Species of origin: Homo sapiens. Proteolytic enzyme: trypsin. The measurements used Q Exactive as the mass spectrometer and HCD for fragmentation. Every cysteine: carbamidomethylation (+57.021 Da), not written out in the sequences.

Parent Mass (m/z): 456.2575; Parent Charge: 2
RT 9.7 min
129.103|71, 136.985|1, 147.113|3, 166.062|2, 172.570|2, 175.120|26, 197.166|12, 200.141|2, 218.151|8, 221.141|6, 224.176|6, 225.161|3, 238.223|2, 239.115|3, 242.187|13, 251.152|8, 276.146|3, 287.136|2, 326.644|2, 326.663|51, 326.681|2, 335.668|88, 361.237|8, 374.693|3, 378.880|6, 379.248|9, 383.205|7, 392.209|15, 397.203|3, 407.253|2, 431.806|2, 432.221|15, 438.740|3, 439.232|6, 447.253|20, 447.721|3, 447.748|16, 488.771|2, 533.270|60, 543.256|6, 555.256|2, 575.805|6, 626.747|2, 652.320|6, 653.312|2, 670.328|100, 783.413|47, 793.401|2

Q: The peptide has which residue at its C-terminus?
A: Arginine (R).

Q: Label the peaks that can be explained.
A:
m/z 175.120: y1
m/z 224.176: b2-H2O
m/z 225.161: b2-NH3
m/z 239.115: int. HT
m/z 242.187: b2
m/z 251.152: int. LH
m/z 287.136: y2-NH3
m/z 326.663: y5-H2O++
m/z 335.668: y5++
m/z 361.237: b3-H2O
m/z 379.248: b3
m/z 383.205: y6-H2O++
m/z 392.209: y6++
m/z 432.221: y3
m/z 447.253: prec-H2O++
m/z 447.748: prec-NH3++
m/z 533.270: y4
m/z 652.320: y5-H2O
m/z 670.328: y5
m/z 783.413: y6

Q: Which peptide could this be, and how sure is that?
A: KLHTQER
Match probability: 98%